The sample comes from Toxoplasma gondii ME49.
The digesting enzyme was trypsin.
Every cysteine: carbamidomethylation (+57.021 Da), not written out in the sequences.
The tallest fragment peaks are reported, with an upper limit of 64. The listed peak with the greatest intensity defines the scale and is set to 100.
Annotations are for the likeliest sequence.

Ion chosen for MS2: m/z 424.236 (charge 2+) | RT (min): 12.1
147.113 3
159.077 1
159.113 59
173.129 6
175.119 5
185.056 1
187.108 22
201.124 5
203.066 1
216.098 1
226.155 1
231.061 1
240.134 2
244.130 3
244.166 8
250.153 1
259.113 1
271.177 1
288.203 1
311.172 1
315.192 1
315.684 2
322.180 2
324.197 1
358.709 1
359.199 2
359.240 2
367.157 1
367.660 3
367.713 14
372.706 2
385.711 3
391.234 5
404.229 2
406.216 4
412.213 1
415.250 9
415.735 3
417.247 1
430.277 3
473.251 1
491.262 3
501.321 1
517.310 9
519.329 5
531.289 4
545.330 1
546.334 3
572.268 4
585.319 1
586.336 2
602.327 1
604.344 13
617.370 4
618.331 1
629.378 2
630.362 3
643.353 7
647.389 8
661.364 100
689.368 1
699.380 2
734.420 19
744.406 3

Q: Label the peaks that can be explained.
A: [(175.119, "y1 +R"), (288.203, "y2 +I"), (359.240, "y3 +A"), (430.277, "y4 +A"), (517.310, "y5 +S"), (604.344, "y6 +S"), (661.364, "y7 +G"), (187.108, "b2 +SV"), (244.130, "b3 +G"), (271.177, "y2-NH3"), (250.153, "y5-H2O^2"), (586.336, "y6-H2O"), (643.353, "y7-H2O"), (322.180, "y7-H2O^2"), (159.113, "a2"), (159.077, "internal SA")]

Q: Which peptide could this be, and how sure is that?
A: SVGSSAAIR [very high]

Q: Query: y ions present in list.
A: y1, y2, y3, y4, y5, y6 and y7.